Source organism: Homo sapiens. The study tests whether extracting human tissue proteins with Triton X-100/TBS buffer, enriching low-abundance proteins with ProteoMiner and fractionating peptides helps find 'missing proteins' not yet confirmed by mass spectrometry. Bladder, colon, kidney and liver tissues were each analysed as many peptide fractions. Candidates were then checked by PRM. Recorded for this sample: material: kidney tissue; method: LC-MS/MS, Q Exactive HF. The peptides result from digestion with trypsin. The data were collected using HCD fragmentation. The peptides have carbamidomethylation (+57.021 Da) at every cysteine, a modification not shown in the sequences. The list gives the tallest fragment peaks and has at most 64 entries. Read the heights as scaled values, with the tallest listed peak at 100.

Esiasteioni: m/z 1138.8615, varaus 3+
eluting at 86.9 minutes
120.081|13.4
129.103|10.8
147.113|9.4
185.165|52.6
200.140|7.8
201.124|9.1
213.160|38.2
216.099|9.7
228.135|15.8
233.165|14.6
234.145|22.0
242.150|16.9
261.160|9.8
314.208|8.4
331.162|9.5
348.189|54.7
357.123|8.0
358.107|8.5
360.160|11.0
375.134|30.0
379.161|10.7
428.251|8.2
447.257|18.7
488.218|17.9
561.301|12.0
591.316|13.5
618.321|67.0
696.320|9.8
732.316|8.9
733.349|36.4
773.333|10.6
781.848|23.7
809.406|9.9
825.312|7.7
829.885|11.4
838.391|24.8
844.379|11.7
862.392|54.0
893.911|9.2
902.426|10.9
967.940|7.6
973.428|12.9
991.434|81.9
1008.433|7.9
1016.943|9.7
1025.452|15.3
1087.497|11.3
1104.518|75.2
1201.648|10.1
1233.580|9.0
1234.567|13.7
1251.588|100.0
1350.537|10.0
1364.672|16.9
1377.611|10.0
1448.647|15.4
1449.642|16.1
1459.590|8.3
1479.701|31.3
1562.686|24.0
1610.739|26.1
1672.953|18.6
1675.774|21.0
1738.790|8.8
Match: IVTNYFSAHDNDANLQMDIFLEEDGNVNSK with an M+1 precursor [90%]
PTMs: none
Formula: C147H221N39O53S
Calculated monoisotopic mass: 3412.5518 Da
Backbone bonds with an ion: 22 of 29
Protein's organism: Homo sapiens
Observed mass: 3413.563 Da (M+1 peak)
Matched peaks:
- y11, 1251.588
- y9, 991.434
- y10, 1104.518
- y6, 618.321
- y3, 348.189
- y8, 862.392
- a2, 185.165
- b2, 213.160
- y7, 733.349
- y13, 1479.701
- QMD internal, 375.134
- y14, 1610.739
- b15 2+, 838.391
- b14, 1562.686
- b14 2+, 781.848
- y2, 234.145
- b15, 1675.774
- y4, 447.257
- LQMD internal, 488.218
- LQ internal, 242.150
- y12, 1364.672
- b13 isotope, 1449.642
- NL internal, 228.135
- b13, 1448.647
- b18 2+, 1025.452
- IF-CO internal, 233.165
- y11-NH3, 1234.567
- b5, 591.316
- immonium F, 120.081
- y9-H2O, 973.428
- y5, 561.301
- y8-H2O, 844.379
- b15-NH3 2+, 829.885
- y10-NH3, 1087.497
- MDI internal, 360.160
- b16 2+, 902.426
- y1-H2O, 129.103
- TNY internal, 379.161
- b14-NH3 2+, 773.333
- b12, 1377.611
- IF internal, 261.160
- TN internal, 216.099
- b18-NH3 2+, 1016.943
- y3-NH3, 331.162
- y1, 147.113
- b16-NH3 2+, 893.911
- VT internal, 201.124
- y11-H2O, 1233.580
- y15, 1738.790
- b3, 314.208
- b4, 428.251
- NL-CO internal, 200.140
- b17 2+, 967.940